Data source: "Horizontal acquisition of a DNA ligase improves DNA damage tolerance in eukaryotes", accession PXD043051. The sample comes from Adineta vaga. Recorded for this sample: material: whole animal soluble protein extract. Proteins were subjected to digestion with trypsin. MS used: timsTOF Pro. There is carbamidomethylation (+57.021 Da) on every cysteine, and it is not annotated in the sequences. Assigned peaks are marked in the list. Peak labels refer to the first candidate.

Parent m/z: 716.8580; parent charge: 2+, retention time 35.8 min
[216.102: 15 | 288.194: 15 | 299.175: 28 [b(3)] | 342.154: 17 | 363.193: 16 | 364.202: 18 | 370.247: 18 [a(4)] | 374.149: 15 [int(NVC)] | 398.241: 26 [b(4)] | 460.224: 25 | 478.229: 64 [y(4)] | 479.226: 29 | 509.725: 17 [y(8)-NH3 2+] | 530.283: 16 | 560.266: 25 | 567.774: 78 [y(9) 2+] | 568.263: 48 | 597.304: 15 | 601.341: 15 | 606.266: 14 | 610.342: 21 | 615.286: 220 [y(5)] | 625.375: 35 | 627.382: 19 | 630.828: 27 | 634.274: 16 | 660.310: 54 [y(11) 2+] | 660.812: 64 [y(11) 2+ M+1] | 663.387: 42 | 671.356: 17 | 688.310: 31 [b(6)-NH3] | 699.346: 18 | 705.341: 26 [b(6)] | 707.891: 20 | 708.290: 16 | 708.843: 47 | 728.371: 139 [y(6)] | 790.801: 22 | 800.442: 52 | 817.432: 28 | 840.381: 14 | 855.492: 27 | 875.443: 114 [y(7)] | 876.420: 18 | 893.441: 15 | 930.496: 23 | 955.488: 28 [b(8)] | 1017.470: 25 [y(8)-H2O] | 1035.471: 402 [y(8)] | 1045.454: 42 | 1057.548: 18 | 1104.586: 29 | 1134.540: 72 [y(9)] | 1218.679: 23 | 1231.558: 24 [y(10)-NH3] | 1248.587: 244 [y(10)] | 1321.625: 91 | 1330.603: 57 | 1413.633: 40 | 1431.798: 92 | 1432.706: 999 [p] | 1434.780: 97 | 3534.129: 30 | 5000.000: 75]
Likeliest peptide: IANVCFLHDTSR
Match probability: 0.99
Chemical formula: C61H97N19O19S | Precursor error: +6.0 ppm | Stretches of unproven order: D9-R12